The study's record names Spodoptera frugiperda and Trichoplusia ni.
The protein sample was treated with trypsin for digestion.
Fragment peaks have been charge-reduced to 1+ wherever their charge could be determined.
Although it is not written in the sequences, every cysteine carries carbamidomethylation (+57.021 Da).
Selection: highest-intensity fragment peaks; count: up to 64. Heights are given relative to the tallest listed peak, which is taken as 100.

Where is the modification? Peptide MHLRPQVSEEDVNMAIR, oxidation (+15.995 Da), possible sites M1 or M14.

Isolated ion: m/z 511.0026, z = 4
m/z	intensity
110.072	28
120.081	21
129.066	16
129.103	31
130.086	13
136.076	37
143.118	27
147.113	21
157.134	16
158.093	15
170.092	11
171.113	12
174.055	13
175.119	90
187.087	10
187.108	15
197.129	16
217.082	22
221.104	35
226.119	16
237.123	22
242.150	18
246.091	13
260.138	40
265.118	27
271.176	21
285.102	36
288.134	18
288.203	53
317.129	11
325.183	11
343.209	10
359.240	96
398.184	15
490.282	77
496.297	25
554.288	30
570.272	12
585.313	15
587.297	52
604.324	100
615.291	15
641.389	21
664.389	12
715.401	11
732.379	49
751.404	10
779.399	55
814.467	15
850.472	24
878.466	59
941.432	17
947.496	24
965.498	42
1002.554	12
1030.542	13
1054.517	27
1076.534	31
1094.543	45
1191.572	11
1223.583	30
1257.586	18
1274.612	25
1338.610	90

M1 carries the modification: M[Oxidation]HLRPQVSEEDVNMAIR. The signal assigned to y4+ at 490.282, y5+ at 604.324 and b11+ at 1338.610 is compatible with M1 and not with M14.

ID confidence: probable, 95%
What each peak is:
| m/z | ion |
|---|---|
| 110.072 | imm. H |
| 158.093 | y1-NH3+ |
| 175.119 | y1+ |
| 187.108 | internal VS |
| 217.082 | internal SE |
| 221.104 | b2-CH4SO+ |
| 226.119 | internal PQ |
| 246.091 | internal NM |
| 271.176 | y2-NH3+ |
| 285.102 | b2+ |
| 288.203 | y2+ |
| 317.129 | internal NMA |
| 359.240 | y3+ |
| 398.184 | b3+ |
| 490.282 | y4+ |
| 554.288 | b4+ |
| 587.297 | y5-NH3+ |
| 604.324 | y5+ |
| 715.401 | b6-CH4SO+ |
| 751.404 | a6+ |
| 779.399 | b6+ |
| 814.467 | b7-CH4SO+ |
| 850.472 | a7+ |
| 878.466 | b7+ |
| 965.498 | b8+ |
| 1030.542 | b9-CH4SO+ |
| 1076.534 | b9-H2O+ |
| 1094.543 | b9+ |
| 1223.583 | b10+ |
| 1274.612 | b11-CH4SO+ |
| 1338.610 | b11+ |